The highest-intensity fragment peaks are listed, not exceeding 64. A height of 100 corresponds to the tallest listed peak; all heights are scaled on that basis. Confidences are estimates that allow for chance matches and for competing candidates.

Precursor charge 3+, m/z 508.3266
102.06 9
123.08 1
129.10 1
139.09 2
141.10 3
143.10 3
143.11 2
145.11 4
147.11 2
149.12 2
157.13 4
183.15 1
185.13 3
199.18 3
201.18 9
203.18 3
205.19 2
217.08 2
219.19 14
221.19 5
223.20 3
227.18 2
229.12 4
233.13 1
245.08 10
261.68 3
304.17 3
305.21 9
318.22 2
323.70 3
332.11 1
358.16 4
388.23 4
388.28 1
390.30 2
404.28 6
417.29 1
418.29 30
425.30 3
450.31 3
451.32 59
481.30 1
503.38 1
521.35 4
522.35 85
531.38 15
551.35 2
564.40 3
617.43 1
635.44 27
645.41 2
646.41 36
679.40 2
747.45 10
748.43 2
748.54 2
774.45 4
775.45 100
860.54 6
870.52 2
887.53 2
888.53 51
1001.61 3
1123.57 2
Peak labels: y1 +K[+304.2054] at 451.32; y2 +A at 522.35; y2^2 at 261.68; y3 +L at 635.44; y3^2 at 318.22; b1 +[+304.2054]-L at 418.29; b2 +L at 531.38; b3 +D at 646.41; b4 +E at 775.45; b5 +L at 888.53; b6 +L at 1001.61; y3-H2O at 617.43; y5-NH3 at 860.54; b5-H2O at 870.52; a1 at 390.30; a2 at 503.38; a4 at 747.45; LA-CO internal at 157.13; LA internal at 185.13; LL-CO internal at 199.18; DE-CO internal at 217.08; LL internal at 227.18; LD internal at 229.12; DE internal at 245.08; LDE internal at 358.16; Imm-E at 102.06; cleaved tag at 305.21
Top hit: [+304.2054]-LLDELLAK[+304.2054]
Chance of being right: 99%
Formula: C56[13C]14H123N15[15N]2O19
Calculated monoisotopic mass: 1521.9592 Da
Precursor error: -0.8 ppm
Share of listed intensity explained: 81%
Backbone bonds with an ion: 7 of 7
Taxon: Phaeodactylum tricornutum
Measured neutral mass: 1521.958 Da
Order not fixed by the main ion series: none

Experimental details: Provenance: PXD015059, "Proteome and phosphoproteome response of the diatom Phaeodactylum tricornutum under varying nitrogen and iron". Sampled organism(s): Phaeodactylum tricornutum. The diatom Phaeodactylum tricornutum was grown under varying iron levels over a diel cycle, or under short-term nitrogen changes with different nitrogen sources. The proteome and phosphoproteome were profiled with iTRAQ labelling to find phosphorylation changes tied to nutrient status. Experimental condition: material: cells. The digest was prepared with trypsin. For these measurements the instrument was LTQ Orbitrap Velos.